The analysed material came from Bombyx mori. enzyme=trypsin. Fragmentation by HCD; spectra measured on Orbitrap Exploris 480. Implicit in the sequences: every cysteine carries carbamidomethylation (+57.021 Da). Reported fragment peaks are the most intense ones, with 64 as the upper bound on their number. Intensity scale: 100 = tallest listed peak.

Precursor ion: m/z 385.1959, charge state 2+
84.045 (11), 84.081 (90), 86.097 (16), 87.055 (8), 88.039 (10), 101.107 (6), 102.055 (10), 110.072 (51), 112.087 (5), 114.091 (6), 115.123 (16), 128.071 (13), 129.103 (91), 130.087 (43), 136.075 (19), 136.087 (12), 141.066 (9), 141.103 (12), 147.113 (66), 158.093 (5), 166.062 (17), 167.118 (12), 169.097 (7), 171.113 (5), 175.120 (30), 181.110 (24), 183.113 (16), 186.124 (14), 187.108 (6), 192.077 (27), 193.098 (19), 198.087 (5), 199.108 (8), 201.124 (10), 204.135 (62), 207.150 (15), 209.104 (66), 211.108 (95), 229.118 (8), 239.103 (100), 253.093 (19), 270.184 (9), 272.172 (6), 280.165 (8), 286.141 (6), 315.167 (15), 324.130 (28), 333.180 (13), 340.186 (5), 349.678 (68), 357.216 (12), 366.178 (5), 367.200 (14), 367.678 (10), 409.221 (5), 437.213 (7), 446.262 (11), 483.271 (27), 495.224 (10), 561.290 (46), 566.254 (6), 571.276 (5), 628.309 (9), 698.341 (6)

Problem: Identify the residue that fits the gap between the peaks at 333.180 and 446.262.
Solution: The gap comes to 113.082. The residue that fits is leucine or isoleucine (L/I), residue mass 113.084.

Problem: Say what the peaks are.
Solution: [(147.11, "y1"), (204.14, "y2"), (333.18, "y3"), (446.26, "y4"), (561.29, "y5"), (349.68, "y6(2+)"), (209.10, "b2"), (324.13, "b3"), (437.21, "b4"), (566.25, "b5"), (129.10, "y1-H2O"), (130.09, "y1-NH3"), (186.12, "y2-H2O"), (187.11, "y2-NH3"), (315.17, "y3-H2O"), (181.11, "a2"), (409.22, "a4"), (366.18, "HDL internal"), (495.22, "HDLE internal"), (84.05, "imm. E-H2O"), (84.08, "imm. K-NH3"), (86.10, "imm. L/I"), (88.04, "imm. D"), (101.11, "imm. K"), (102.06, "imm. E"), (110.07, "imm. H")]

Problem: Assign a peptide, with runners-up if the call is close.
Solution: AHDLEGK
Posterior probability: 0.99
Other candidates: none in contention

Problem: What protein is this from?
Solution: Phosphoribosylaminoimidazole carboxylase (732910, Q1HQ66), residues 50 to 56 (not unique: other genes encoding it, 1).

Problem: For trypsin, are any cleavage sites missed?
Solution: There are none.

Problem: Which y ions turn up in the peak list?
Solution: y1, y2, y3, y4, y5 and y6.

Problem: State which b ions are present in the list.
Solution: b2, b3, b4 and b5.